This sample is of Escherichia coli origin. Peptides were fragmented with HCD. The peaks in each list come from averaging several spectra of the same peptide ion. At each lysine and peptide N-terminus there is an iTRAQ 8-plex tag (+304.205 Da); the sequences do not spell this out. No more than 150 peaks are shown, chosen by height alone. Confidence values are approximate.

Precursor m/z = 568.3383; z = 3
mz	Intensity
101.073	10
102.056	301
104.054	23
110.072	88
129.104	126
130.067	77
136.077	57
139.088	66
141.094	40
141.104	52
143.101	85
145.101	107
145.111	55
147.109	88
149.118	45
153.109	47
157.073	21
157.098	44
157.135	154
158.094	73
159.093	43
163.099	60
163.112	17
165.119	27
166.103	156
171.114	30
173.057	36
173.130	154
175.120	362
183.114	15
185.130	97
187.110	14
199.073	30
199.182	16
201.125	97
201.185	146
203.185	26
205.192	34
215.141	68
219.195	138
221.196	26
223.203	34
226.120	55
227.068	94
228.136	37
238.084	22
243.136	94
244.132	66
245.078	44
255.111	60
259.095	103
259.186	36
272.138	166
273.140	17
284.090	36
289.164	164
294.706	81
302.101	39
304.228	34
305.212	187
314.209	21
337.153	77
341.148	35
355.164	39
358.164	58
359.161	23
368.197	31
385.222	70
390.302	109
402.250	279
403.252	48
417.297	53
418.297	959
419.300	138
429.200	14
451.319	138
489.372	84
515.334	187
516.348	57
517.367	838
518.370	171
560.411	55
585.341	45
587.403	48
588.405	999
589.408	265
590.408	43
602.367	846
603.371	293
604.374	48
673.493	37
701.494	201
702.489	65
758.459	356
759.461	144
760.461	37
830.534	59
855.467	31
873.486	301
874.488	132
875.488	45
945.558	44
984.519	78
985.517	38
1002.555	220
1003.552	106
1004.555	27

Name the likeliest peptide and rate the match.
LVALEDGVSLLNR (prob. 99%)

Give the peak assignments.
102.056	Imm-E
129.104	internal-GV-CO
157.098	internal-GV
157.135	internal-AL-CO
158.094	y1-NH3+
171.114	internal-VA
173.057	internal-DG
173.130	internal-SL-CO
175.120	y1+
183.114	internal-SL-H2O
185.130	internal-AL
187.110	internal-VS
201.125	internal-SL
215.141	internal-LE-CO
226.120	internal-GVS-H2O
227.068	internal-ED-H2O
228.136	internal-LN
243.136	internal-LE
244.132	internal-GVS
245.078	internal-ED
272.138	y2-NH3+
273.140	y2-NH3+ M+1
284.090	internal-EDG-H2O
289.164	y2+
302.101	internal-EDG
305.212	cleaved tag
314.209	internal-SLL
358.164	internal-LED
359.161	internal-DGVS
385.222	y3-NH3+
390.302	a1+
402.250	y3+
403.252	y3+ M+1
418.297	b1+
419.300	b1+ M+1
429.200	internal-ALED
489.372	a2+
515.334	y4+
517.367	b2+
518.370	b2+ M+1
560.411	a3+
585.341	y5-NH3+
588.405	b3+
589.408	b3+ M+1
590.408	b3+ M+2
602.367	y5+
603.371	y5+ M+1
604.374	y5+ M+2
673.493	a4+
701.494	b4+
702.489	b4+ M+1
758.459	y7+
759.461	y7+ M+1
760.461	y7+ M+2
830.534	b5+
855.467	y8-H2O+
873.486	y8+
874.488	y8+ M+1
875.488	y8+ M+2
945.558	b6+
984.519	y9-H2O+
985.517	y9-H2O+ M+1